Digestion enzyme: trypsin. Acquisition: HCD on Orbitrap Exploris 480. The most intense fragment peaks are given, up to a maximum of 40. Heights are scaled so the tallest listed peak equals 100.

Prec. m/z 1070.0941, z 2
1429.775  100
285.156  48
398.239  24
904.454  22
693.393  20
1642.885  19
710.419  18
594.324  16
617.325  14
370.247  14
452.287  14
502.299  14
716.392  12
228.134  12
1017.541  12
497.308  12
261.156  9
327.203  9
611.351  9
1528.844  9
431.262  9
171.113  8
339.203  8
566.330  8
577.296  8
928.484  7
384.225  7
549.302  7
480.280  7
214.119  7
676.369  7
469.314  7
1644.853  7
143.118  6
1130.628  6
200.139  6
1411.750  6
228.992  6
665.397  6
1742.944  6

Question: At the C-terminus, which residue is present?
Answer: Lysine, K.

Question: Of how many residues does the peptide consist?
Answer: The peptide is 22 residues long.

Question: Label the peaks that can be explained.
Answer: [(143.118, "a2"), (171.113, "b2"), (200.139, "internal-LN-CO"), (214.119, "internal-VN"), (228.134, "internal-LN"), (261.156, "y3"), (285.156, "b3"), (327.203, "internal-NLV"), (370.247, "a4"), (398.239, "b4"), (431.262, "y5"), (469.314, "a5"), (480.280, "b5-NH3"), (497.308, "b5"), (502.299, "y6"), (594.324, "b6-NH3"), (611.351, "b6"), (617.325, "y7"), (693.393, "b7-NH3"), (710.419, "b7"), (716.392, "y8"), (904.454, "y10"), (1017.541, "y11"), (1130.628, "y12"), (1411.750, "y15-H2O"), (1429.775, "y15"), (1528.844, "y16"), (1642.885, "y17")]

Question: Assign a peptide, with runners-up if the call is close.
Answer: GLNLVNVPTTLLGMVDAGIGGK, confident, 99%

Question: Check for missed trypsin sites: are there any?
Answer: Missed sites: 0.